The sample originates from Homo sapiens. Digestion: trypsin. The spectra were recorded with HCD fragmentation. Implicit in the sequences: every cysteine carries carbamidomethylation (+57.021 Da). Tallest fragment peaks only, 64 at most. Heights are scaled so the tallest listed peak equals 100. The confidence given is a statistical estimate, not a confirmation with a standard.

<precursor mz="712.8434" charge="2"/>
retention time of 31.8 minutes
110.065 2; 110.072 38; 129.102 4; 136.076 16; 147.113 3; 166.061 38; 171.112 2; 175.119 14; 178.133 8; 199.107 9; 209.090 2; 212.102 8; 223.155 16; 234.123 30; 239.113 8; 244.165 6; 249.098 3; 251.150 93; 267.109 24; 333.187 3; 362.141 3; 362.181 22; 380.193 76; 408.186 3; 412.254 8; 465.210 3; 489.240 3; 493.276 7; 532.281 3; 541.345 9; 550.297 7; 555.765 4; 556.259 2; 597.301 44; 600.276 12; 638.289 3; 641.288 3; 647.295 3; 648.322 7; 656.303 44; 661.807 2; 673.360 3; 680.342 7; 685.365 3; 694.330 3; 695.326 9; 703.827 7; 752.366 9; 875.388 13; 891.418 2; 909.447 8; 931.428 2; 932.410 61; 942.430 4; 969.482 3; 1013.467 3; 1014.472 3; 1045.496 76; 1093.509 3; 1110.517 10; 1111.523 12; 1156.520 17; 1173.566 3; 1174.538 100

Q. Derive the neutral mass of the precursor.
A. Multiplying (m/z − 1.00728) by 2 gives a neutral mass of 1423.672 Da.

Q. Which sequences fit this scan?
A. IHELGYN(deam)TYASR
P(correct): 99%

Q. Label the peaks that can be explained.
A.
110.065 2 [unassigned]; 110.072 38 [imm. H]; 129.102 4 [unassigned]; 136.076 16 [imm. Y]; 147.113 3 [unassigned]; 166.061 38 [unassigned]; 171.112 2 [int(LG)]; 175.119 14 [y1]; 178.133 8 [unassigned]; 199.107 9 [unassigned]; 209.090 2 [unassigned]; 212.102 8 [unassigned]; 223.155 16 [a2]; 234.123 30 [unassigned]; 239.113 8 [int(HE-CO)]; 244.165 6 [unassigned]; 249.098 3 [int(HE-H2O)]; 251.150 93 [b2]; 267.109 24 [int(HE)]; 333.187 3 [y3]; 362.141 3 [unassigned]; 362.181 22 [b3-H2O]; 380.193 76 [b3]; 408.186 3 [unassigned]; 412.254 8 [unassigned]; 465.210 3 [unassigned]; 489.240 3 [unassigned]; 493.276 7 [b4]; 532.281 3 [unassigned]; 541.345 9 [unassigned]; 550.297 7 [b5]; 555.765 4 [unassigned]; 556.259 2 [unassigned]; 597.301 44 [y5]; 600.276 12 [unassigned]; 638.289 3 [unassigned]; 641.288 3 [unassigned]; 647.295 3 [y11-H2O++]; 648.322 7 [unassigned]; 656.303 44 [y11++]; 661.807 2 [unassigned]; 673.360 3 [unassigned]; 680.342 7 [unassigned]; 685.365 3 [unassigned]; 694.330 3 [unassigned]; 695.326 9 [unassigned]; 703.827 7 [unassigned]; 752.366 9 [unassigned]; 875.388 13 [y7]; 891.418 2 [unassigned]; 909.447 8 [unassigned]; 931.428 2 [unassigned]; 932.410 61 [y8]; 942.430 4 [unassigned]; 969.482 3 [unassigned]; 1013.467 3 [unassigned]; 1014.472 3 [unassigned]; 1045.496 76 [y9]; 1093.509 3 [unassigned]; 1110.517 10 [unassigned]; 1111.523 12 [unassigned]; 1156.520 17 [y10-H2O]; 1173.566 3 [unassigned]; 1174.538 100 [y10]

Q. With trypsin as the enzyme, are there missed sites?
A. Zero missed sites.